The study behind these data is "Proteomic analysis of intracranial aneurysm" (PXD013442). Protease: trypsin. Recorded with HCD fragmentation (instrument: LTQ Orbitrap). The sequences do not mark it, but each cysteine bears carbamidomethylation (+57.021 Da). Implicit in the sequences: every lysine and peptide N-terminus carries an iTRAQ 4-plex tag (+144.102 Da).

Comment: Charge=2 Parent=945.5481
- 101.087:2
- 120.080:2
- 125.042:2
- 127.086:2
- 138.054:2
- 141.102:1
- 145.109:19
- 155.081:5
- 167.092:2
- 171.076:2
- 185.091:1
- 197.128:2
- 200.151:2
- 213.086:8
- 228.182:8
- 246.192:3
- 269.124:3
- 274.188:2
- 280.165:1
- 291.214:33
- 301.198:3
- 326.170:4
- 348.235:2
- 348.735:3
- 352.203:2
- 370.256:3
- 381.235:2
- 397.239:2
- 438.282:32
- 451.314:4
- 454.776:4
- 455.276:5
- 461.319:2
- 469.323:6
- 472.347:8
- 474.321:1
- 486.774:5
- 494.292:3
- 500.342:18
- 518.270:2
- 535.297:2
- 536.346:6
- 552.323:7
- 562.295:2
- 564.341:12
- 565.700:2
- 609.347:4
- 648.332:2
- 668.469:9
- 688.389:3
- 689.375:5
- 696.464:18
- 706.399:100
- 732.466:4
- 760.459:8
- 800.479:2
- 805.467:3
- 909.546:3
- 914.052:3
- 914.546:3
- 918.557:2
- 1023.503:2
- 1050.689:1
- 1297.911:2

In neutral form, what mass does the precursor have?
Evaluating 2 × (m/z − 1.00728) gives 1889.082 Da.

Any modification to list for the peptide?
Yes, the peptide carries oxidation on M1.

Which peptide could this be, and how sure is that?
M(ox)KPVPDLVPGNFK, 99%

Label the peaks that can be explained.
{"120.08": "immonium F", "127.09": "int. PG-CO", "145.11": "intact tag", "155.08": "int. PG", "185.09": "int. PD-CO", "197.13": "int. PV", "213.09": "int. PD", "269.12": "int. PGN", "274.19": "y1-NH3", "291.21": "y1", "326.17": "int. PDL", "370.26": "int. KP", "438.28": "y2", "469.32": "int. KPV", "486.77": "b6(2+)", "500.34": "b2-CH4SO", "535.30": "y3-NH3", "536.35": "a2", "552.32": "y3", "564.34": "b2", "609.35": "y4", "689.38": "y5-NH3", "696.46": "b4-CH4SO", "706.40": "y5", "732.47": "a4", "760.46": "b4", "805.47": "y6", "918.56": "y7"}

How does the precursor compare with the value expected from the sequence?
The error is +0.3 ppm, given a calculated m/z of 945.5478.